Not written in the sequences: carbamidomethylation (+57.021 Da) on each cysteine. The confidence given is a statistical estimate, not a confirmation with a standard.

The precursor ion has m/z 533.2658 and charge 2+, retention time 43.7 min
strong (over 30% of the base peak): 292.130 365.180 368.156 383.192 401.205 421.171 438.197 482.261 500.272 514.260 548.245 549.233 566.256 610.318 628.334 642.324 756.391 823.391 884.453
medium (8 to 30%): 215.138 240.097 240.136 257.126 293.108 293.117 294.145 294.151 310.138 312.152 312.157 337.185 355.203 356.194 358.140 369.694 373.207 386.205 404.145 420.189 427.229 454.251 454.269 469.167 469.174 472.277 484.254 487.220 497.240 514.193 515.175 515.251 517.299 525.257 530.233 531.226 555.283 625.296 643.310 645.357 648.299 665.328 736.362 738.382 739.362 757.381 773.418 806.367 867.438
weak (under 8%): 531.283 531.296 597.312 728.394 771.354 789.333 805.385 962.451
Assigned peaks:
| m/z | ion |
|---|---|
| 310.138 | y2 |
| 438.197 | y3 |
| 566.256 | y4 |
| 665.328 | y5 |
| 736.362 | y6 |
| 823.391 | y7 |
| 401.205 | b4 |
| 500.272 | b5 |
| 628.334 | b6 |
| 756.391 | b7 |
| 884.453 | b8 |
| 292.130 | y2-H2O |
| 293.117 | y2-NH3 |
| 420.189 | y3-H2O |
| 421.171 | y3-NH3 |
| 548.245 | y4-H2O |
| 549.233 | y4-NH3 |
| 648.299 | y5-NH3 |
| 805.385 | y7-H2O |
| 806.367 | y7-NH3 |
| 312.157 | b3-H2O |
| 383.192 | b4-H2O |
| 482.261 | b5-H2O |
| 610.318 | b6-H2O |
| 738.382 | b7-H2O |
| 739.362 | b7-NH3 |
| 215.138 | a2 |
| 373.207 | a4 |
| 472.277 | a5 |
| 728.394 | a7 |
| 257.126 | internal QQ |
| 356.194 | internal VQQ |
| 386.205 | internal SAVQ |
| 427.229 | internal AVQQ |
| 484.254 | internal VQQQ |
Interpretation: EISAVQQQY (0.99)
Modified residues: none | Molecular formula: C46H72N12O17 | Monoisotopic mass: 1064.5138 Da | Precursor mass error: +3.0 ppm | Intensity explained: 62% | Bonds covered: 7 of 8 | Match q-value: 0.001 | Measured neutral mass: 1064.517 Da | Order taken from the database: E1-I2

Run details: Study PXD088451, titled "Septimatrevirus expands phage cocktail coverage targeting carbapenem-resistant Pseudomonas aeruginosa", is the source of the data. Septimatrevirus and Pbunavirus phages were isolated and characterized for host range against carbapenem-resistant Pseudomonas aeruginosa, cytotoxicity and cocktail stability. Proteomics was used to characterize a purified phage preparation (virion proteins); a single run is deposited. Proteins extracted in SDT buffer at 95°C, FASP digestion with trypsin, peptides extracted with formic acid/acetonitrile into PEG-preloaded vials; nanoLC (RSLC, 2-column, 108 min) DDA on timsTOF HT. Enzymatic digestion was performed using trypsin. Analysis was carried out on timsTOF HT.